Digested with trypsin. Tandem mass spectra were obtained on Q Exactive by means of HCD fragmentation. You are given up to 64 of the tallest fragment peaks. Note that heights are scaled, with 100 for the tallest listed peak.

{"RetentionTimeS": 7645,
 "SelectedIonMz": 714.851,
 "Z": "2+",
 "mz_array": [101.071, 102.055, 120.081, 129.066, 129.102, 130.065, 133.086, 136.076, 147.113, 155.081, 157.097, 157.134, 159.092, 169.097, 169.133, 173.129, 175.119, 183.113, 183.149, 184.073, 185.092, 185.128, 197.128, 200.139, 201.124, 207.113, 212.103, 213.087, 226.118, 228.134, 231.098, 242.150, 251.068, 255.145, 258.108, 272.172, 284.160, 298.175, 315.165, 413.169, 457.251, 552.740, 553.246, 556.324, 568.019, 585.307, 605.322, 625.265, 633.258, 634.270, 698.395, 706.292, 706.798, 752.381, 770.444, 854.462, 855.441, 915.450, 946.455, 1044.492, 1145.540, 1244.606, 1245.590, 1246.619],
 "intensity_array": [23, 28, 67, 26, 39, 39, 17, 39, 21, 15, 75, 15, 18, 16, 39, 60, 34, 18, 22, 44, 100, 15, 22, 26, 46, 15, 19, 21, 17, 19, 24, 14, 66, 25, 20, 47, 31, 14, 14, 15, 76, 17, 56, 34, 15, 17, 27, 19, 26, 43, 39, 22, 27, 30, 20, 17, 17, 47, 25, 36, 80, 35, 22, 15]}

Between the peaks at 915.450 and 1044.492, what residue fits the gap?
Subtraction gives 129.042, which matches the residue mass of glutamate (E) (129.043).

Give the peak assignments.
175.12 is y1 +R; 272.17 is y2 +P; 605.32 is y4 +FW; 752.38 is y5 +F; 915.45 is y6 +Y; 1044.49 is y7 +E; 1145.54 is y8 +T; 1244.61 is y9 +V; 185.09 is b2 +SP; 284.16 is b3 +V; 255.15 is y2-NH3; 157.10 is a2; 298.18 is internal-PVT; 102.06 is imm. E; 120.08 is imm. F; 136.08 is imm. Y; 159.09 is imm. W

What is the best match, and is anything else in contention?
SPVTEYFFWPR [99%]